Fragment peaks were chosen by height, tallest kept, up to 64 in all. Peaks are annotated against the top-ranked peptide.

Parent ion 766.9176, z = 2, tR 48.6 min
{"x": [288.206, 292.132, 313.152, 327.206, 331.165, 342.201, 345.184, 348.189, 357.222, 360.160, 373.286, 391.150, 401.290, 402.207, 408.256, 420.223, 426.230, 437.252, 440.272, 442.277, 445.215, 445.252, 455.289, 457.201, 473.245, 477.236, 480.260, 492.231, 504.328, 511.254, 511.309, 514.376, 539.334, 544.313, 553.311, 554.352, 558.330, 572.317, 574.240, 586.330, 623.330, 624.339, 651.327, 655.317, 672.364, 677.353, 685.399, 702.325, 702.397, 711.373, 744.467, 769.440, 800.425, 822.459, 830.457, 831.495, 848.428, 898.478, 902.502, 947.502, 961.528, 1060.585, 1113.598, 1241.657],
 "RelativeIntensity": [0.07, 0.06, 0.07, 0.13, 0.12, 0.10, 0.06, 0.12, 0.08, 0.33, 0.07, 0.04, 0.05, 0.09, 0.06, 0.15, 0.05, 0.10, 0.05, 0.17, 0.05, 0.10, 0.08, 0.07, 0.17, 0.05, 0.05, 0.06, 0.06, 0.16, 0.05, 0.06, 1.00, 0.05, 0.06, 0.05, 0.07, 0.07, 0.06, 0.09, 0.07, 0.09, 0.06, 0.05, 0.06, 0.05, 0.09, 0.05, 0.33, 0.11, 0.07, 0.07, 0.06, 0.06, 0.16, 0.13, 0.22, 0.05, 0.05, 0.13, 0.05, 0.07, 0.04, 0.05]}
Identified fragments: y3+ 348.189 | y4+ 511.254 | y5+ 624.339 | y6+ 711.373 | y7+ 848.428 | y8+ 947.502 | y9+ 1060.585 | b3+ 360.160 | b4+ 473.245 | b5+ 586.330 | b6+ 685.399 | b7+ 822.459 | y3-NH3+ 331.165 | a4+ 445.252 | internal-IVHS 437.252
Assignment: LMDLIVHSLYSNK - near certain
PTMs: none
Chemical formula: C69H113N17O20S
Calculated mass: 1531.8069 Da
Mass error: +9.0 ppm
Cleavages seen: 8 of 12
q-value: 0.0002
Source protein: Predicted protein (LOC123399692, F2E2M4)
Location: 120-132
Species: Hordeum vulgare
Precursor neutral mass: 1531.821 Da
Order not shown by the fragments: L1-D3, S11-K13

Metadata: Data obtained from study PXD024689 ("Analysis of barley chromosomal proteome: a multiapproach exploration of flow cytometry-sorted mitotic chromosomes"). The sample is from Hordeum vulgare. Sample details: strain: Morex. Proteins were subjected to digestion with trypsin. The instrument was maXis.